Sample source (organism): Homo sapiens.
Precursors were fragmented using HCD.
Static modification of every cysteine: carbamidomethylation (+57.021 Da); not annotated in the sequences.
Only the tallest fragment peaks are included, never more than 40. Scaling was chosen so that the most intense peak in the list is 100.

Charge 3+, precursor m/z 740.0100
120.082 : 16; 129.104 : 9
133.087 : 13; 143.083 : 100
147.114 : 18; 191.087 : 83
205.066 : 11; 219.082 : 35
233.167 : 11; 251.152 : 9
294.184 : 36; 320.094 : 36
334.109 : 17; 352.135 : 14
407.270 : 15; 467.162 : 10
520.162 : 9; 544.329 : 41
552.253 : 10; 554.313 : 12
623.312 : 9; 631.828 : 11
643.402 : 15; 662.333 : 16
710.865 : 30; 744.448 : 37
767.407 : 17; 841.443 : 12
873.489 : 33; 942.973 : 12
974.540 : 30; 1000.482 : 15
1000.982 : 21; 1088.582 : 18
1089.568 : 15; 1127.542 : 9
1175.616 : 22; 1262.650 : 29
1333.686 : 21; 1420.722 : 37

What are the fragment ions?
120.082,imm. F
129.104,y1-H2O
147.114,y1
191.087,a2
205.066,internal GM[Oxidation]
219.082,b2
251.152,internal HI
294.184,y2
320.094,internal DGM[Oxidation]
334.109,b3
352.135,internal GM[Oxidation]F
407.270,y3
467.162,internal DGM[Oxidation]F
520.162,b5-H2O
544.329,y4
623.312,y11-NH3^2+
631.828,y11^2+
643.402,y5
710.865,y13^2+
744.448,y6
767.407,y14^2+
873.489,y7
942.973,y17^2+
974.540,y8
1000.482,y18^2+
1000.982,y18^2+ isotope
1088.582,y9
1175.616,y10
1262.650,y11
1333.686,y12
1420.722,y13

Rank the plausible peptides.
- SMDGM[Oxidation]FLSASSNTETVHIFK 99%